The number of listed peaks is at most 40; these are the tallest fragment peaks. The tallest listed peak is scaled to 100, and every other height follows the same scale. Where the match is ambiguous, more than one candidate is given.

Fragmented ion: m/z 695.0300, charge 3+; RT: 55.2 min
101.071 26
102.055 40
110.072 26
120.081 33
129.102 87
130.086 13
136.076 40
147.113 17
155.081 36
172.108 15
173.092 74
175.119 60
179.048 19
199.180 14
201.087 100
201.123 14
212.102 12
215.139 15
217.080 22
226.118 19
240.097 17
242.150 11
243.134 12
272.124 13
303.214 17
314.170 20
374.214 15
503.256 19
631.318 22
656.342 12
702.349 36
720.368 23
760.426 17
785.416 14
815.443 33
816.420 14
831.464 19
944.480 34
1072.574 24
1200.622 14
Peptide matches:
- AEAELLQQQKELAQEQAR | 0.99
Mods: none
Bonds covered: 12 of 17
Taxon: Homo sapiens
Assignments: {"101.071": "imm(Q)", "102.055": "imm(E)", "173.092": "a2", "175.119": "y1", "201.087": "b2", "215.139": "EL-CO internal", "242.150": "LQ internal", "243.134": "EL internal", "272.124": "b3", "314.170": "AEL internal", "374.214": "y3", "503.256": "y4", "631.318": "y5", "702.349": "y6", "720.368": "y12-NH3 2+", "785.416": "y13 2+", "815.443": "y7", "944.480": "y8", "1072.574": "y9", "1200.622": "y10"}

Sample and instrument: Sample organism: Homo sapiens. Recorded for this sample: material: peripheral blood mononuclear cells; treatment: inflammatory stimulation plus dexamethasone; extract: nuclear proteins; method: Q Exactive LC-MS/MS. enzyme=trypsin. Precursor fragmentation: HCD.